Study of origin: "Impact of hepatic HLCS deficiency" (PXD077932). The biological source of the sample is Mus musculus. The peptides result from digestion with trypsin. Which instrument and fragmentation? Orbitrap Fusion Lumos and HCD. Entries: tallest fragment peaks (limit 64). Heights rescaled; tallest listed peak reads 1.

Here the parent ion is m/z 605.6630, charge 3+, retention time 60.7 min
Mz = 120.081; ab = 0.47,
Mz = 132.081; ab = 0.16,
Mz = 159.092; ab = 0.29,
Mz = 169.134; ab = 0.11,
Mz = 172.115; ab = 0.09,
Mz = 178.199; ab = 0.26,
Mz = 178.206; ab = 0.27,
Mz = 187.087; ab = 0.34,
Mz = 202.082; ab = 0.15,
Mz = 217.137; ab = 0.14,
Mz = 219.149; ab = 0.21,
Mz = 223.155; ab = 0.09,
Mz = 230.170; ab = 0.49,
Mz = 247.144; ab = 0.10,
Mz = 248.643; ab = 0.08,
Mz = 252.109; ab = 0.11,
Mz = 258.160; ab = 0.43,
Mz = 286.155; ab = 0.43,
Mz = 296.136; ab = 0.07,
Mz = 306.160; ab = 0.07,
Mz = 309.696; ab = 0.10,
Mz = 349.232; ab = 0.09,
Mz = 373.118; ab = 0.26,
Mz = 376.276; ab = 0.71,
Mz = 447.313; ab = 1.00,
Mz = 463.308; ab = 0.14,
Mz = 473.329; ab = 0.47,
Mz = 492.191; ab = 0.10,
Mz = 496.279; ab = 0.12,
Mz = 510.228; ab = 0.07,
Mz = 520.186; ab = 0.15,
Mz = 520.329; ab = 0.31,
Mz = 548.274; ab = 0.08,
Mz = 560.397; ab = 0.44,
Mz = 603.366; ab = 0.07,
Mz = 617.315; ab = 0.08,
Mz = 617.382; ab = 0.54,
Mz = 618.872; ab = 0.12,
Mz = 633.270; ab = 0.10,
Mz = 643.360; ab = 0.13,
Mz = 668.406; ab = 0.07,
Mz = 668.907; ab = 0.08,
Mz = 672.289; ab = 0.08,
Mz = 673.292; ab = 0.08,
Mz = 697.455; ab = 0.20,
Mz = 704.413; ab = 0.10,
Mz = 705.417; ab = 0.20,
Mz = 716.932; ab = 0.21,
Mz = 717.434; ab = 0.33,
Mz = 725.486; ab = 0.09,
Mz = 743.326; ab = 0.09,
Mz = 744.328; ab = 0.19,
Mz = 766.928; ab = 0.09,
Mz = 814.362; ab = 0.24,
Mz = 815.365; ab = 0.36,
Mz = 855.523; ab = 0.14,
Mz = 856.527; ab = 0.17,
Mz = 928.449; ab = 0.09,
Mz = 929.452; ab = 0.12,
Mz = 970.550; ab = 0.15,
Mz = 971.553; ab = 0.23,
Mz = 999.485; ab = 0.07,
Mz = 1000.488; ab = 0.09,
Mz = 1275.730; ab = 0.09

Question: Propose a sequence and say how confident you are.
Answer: {"HNAWYAALALSPGSK(tmt)": "99%"}

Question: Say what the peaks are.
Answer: W immonium = 159.092; y(2)-H2O++ = 223.155; cleaved tag = 230.170; b(2) = 252.109; y(1) = 376.276; y(2) = 463.308; y(3) = 520.329; y(4) = 617.382; b(5) = 672.289; y(5) = 704.413; b(6) = 743.326; b(7) = 814.362

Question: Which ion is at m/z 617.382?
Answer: Peak at m/z 617.382, assigned y(4): the last 4 residues (PGSK), charge 1+.